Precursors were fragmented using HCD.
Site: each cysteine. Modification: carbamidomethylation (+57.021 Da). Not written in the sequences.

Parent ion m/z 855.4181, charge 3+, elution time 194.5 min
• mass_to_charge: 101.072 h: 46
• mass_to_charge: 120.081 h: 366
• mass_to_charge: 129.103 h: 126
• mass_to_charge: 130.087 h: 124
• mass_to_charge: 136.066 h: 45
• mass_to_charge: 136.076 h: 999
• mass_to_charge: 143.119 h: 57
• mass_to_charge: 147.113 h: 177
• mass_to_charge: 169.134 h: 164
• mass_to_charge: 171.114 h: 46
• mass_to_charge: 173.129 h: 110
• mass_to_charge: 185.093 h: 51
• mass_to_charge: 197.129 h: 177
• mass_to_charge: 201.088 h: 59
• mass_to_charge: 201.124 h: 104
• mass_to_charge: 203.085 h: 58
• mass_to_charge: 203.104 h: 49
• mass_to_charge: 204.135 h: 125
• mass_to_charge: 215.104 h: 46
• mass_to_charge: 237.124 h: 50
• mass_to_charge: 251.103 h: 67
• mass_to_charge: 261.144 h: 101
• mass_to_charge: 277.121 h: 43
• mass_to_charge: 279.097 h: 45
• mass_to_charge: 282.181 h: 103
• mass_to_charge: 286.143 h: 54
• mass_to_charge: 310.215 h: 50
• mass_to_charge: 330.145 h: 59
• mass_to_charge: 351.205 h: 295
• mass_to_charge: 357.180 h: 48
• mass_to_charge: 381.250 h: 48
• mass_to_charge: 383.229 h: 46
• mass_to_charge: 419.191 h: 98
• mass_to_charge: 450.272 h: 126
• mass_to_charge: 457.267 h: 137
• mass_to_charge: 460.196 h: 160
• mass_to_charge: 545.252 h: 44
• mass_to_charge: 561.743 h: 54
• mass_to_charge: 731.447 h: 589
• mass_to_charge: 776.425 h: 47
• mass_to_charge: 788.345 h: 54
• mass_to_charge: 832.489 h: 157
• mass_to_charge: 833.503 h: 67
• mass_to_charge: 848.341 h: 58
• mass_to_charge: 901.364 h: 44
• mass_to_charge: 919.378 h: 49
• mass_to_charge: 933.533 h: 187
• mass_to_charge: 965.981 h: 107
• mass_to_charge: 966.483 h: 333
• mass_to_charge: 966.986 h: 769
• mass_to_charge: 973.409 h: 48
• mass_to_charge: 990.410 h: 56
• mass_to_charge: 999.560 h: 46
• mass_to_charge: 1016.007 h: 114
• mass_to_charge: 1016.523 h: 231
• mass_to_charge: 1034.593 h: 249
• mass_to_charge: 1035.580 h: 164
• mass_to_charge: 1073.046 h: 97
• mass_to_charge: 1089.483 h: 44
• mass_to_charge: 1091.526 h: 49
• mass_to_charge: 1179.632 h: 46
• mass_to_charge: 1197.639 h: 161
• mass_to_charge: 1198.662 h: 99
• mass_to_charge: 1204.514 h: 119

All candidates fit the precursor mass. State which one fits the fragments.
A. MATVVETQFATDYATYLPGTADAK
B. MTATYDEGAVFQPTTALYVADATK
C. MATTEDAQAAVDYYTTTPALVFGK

Best fit: C

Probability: 99%
Fragment annotation:
ion	m/z
imm. Y	136.076
y(7)	731.447
imm. F	120.081
y(3)	351.205
y(10)	1034.593
y(9)	933.533
y(1)	147.113
y(11)	1197.639
y(8)	832.489
y(1)-H2O	129.103
y(4)	450.272
y(2)	204.135
y(1)-NH3	130.087
b(12)	1204.514
y(19) 2+	1016.007
y(5) 2+	282.181
int DY-CO	251.103
b(8)	848.341
b(2)	203.085
int AV-CO	143.119
b(10)	990.410
int TT-H2O	185.093
b(9)	919.378
int TT	203.104
int PALV	381.250
b(10)-NH3	973.409
int AAVD	357.180
int AV	171.114
int VD	215.104
int TPAL	383.229
imm. Q	101.072
y(11)-H2O	1179.632
int DY	279.097
b(9)-H2O	901.364
b(11)	1089.483